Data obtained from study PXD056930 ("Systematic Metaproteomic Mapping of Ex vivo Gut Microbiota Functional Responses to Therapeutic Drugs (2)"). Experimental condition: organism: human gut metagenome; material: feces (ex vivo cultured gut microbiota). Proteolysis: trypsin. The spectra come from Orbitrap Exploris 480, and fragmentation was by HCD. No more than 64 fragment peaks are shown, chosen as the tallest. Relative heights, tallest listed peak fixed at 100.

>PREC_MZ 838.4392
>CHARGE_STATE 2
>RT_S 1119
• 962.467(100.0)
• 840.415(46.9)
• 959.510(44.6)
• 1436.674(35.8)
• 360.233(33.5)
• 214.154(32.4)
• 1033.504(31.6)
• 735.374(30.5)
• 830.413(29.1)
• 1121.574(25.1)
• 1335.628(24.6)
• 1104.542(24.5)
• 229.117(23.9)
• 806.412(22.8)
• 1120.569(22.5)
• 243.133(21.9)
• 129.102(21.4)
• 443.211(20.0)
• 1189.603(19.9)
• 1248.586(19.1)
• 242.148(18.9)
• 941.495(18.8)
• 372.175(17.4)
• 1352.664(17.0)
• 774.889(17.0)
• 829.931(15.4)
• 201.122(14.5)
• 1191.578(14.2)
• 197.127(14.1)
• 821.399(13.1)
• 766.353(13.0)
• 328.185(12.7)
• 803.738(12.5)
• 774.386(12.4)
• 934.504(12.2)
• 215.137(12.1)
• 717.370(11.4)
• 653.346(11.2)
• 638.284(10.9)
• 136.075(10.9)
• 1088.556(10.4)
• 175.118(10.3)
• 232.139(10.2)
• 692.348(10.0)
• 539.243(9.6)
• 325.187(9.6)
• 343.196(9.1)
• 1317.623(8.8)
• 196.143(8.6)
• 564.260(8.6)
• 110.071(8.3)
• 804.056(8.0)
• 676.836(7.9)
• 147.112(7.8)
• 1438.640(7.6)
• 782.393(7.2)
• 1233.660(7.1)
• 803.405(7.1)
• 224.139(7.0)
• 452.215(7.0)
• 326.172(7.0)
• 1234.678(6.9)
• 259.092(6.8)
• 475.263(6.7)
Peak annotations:
- y1+, 147.112
- y3+, 360.233
- y4+, 475.263
- y6+, 735.374
- y7+, 806.412
- y8+, 934.504
- y10+, 1120.569
- y11+, 1233.660
- y13++, 717.370
- b2+, 243.133
- b3+, 372.175
- b4+, 443.211
- b9+, 941.495
- y1-H2O+, 129.102
- a2+, 215.137
- internal ALG, 242.148
- imm(Y), 136.075
- y10+ 13C, 1121.574
Likeliest peptide: IEEALGEKAPYN(+0.98)GRK
Posterior probability: 0.98
Monoisotopic mass: 1674.8577 Da
Precursor error: +3.7 ppm
Bond coverage: 10 of 14
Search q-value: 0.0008
Measured neutral mass: 1674.864 Da